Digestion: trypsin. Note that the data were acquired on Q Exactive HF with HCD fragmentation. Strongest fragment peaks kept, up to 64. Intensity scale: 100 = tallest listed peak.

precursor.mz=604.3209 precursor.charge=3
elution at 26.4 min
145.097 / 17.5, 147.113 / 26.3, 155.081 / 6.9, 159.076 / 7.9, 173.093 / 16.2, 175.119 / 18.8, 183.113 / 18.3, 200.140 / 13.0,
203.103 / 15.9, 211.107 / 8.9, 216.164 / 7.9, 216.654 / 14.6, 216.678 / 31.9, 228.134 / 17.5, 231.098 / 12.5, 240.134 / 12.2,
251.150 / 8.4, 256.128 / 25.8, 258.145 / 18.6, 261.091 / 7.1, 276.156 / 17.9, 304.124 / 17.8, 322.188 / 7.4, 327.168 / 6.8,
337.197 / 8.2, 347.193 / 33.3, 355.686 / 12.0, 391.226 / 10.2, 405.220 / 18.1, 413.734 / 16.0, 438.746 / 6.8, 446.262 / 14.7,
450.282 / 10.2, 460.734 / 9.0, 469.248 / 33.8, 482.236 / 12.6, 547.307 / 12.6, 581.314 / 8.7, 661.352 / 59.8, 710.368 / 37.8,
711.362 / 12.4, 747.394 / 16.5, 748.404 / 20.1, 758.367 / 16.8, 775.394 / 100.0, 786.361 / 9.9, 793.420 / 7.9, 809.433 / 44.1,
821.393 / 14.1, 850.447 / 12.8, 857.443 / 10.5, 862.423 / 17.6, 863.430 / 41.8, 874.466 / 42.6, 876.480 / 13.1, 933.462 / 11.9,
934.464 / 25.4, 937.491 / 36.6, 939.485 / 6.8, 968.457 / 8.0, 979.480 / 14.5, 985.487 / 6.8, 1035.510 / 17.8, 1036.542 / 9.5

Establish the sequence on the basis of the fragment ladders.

The 3+ precursor ion, m/z 604.3209, has neutral mass 1809.941 Da.

The y-ion series, read from the C-terminus, with a start of 19.018 (water plus a proton):
y1 147.113: +128.095 = K
y2 276.156: +129.043 = E
y3 347.193: +71.037 = A
y4 446.262: +99.069 = V
y5 547.307: +101.045 = T
y(n) 661.352: +114.045 = a gap consistent with N, or G + G
y(n) 775.394: +114.042 = N
y(n) 874.466: +99.072 = V
Beyond the last y ion, up to the whole peptide (MH+): 936.48 = residues not identified by this step

Series: b; read from: N-terminus; start: a proton (1.007):
b2 200.140: +199.133 = possibly A + K (order not shown)
b3 337.197: +137.057 = H
b4 450.282: +113.085 = L/I
b6 710.368: +260.086 = possibly E + M (order not shown)
b7 809.433: +99.065 = V
b8 937.491: +128.058 = Q

Putting the steps together: (199.133 Da)HL(260.086 Da)VQVN(114.045 Da)TVAEK. This is not a full sequence. Leu and Ile weigh the same, so both are written L.

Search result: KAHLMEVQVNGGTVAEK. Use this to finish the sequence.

199.133 Da is KA, whose residues add up to 199.132.
260.086 Da is ME, whose residues add up to 260.083.
114.045 Da is GG, whose residues add up to 114.043.
Whole peptide: calculated 1809.941 Da, measured 1809.941.

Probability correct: 99%
Peak annotations: 147.11 y1 | 276.16 y2 | 347.19 y3 | 446.26 y4 | 547.31 y5 | 661.35 y7 | 775.39 y8 | 874.47 y9 | 200.14 b2 | 337.20 b3 | 450.28 b4 | 710.37 b6 | 355.69 b6²⁺ | 809.43 b7 | 405.22 b7²⁺ | 937.49 b8 | 469.25 b8²⁺ | 258.15 y2-H2O | 758.37 y8-NH3 | 857.44 y9-NH3 | 985.49 y10-NH3 | 183.11 b2-NH3 | 460.73 b8-NH3²⁺ | 159.08 internal GT | 228.13 internal VQ | 251.15 internal HL | 261.09 internal ME | 322.19 internal AHL